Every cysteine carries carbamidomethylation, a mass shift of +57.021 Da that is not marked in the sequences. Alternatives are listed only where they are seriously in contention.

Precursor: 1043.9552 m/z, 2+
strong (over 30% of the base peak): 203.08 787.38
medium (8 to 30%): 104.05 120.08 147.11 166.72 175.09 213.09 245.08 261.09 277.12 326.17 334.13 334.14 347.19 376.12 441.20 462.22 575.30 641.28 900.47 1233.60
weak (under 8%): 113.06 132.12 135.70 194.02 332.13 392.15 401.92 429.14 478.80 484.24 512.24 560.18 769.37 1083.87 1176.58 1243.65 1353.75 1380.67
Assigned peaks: 147.11 = y(1) +K | 347.19 = y(3) +AE | 462.22 = y(4) +D | 575.30 = y(5) +I | 787.38 = y(7) +PD | 900.47 = y(8) +I | 1176.58 = y(10) +FE | 1233.60 = y(11) +G | 1380.67 = y(12) +F | 203.08 = b(2) +MA | 769.37 = y(7)-H2O | 560.18 = b(5)-H2O | 175.09 = a(2) | 213.09 = internal-PD | 245.08 = internal-ED | 261.09 = internal-ME | 277.12 = internal-EF | 326.17 = internal-IPD | 332.13 = internal-AME | 334.14 = internal-EFG | 376.12 = internal-MED | 392.15 = internal-DEF | 441.20 = internal-PDID | 512.24 = internal-PDIDA | 641.28 = internal-PDIDAE | 104.05 = immonium M | 120.08 = immonium F
ID: MAMEDEFGFEIPDIDAEK (confidence 99%)
Molecular formula: C91H135N19O33S2
Mass error: +2.3 ppm
Share of listed intensity explained: 85%
Bond coverage: 10 of 17
From protein: Acyl carrier protein, mitochondrial (NDUFAB1, O14561)
Measured neutral mass: 2085.896 Da

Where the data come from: In terms of species, the sample is from Homo sapiens. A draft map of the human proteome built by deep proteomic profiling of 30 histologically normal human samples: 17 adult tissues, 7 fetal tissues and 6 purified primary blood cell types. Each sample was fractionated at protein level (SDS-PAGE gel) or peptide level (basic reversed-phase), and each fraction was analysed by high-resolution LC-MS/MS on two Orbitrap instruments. Experimental condition: clinical group: histologically normal; time: adult; material: lung; extract: basic reversed-phase peptide fractionation; method: basic reversed-phase fractionation, LTQ Orbitrap Velos; fraction: 02. These are HCD spectra.